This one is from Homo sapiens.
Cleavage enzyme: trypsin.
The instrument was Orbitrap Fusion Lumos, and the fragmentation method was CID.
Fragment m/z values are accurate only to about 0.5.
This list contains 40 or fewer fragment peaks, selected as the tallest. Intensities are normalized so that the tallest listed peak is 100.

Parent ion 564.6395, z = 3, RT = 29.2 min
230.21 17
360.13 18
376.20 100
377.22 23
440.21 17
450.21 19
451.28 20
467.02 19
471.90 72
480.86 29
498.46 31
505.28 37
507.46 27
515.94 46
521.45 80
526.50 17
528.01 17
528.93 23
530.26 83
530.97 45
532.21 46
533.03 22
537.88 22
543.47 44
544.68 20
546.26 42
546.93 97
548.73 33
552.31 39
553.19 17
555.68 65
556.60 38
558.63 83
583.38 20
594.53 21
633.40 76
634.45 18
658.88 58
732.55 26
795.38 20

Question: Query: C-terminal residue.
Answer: It is lysine (K).

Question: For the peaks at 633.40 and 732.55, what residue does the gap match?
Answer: The gap is 99.15, which matches valine (V), residue mass 99.07.

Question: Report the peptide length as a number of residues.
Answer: Residues: 11.

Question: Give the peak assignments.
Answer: 376.20 = y1 | 530.26 = b7^2 | 558.63 = precursor-H2O^3 | 633.40 = y4 | 658.88 = b10^2 | 546.26 = y8^2 | 505.28 = y2 | 480.86 = b6^2 | 732.55 = y5 | 377.22 = y1 M+1 | 594.53 = b9^2 or y9-H2O^2 | 583.38 = b3-H2O | 795.38 = b5-H2O | 634.45 = y4 M+1 | 440.21 = y6^2

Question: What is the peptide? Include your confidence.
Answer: {"EK(tmt)NPDM(ox)VAGEK(tmt)": 0.99}

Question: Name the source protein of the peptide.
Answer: Eukaryotic translation initiation factor 2 subunit 2 (EIF2S2, P20042), residues 189 to 199.

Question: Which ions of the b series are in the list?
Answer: b6, b7 and b10.

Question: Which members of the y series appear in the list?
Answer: y1, y2, y4, y5, y6 and y8.